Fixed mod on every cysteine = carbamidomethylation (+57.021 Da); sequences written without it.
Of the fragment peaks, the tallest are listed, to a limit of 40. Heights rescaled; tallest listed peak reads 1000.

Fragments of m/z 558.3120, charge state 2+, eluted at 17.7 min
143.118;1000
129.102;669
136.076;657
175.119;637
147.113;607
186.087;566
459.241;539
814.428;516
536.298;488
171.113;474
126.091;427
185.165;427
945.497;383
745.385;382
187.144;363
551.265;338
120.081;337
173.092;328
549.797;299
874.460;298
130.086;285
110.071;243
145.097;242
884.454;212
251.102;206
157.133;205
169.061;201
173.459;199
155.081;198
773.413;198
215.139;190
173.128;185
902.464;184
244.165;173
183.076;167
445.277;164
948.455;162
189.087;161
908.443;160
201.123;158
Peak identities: y1 175.12, y6 745.39, b2 215.14, y7-NH3 884.45, a2 187.14, precursor-NH3++ 549.80
Putative peptide: TLRDEVINR
How sure: 75%
Runners-up: GIATNDVGIQK 15%
Precursor neutral mass: 1114.609 Da

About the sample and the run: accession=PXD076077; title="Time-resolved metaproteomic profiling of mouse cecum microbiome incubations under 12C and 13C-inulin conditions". The peptides come from proteins digested with trypsin. Peptides were fragmented with HCD and the spectra were recorded on Orbitrap Fusion.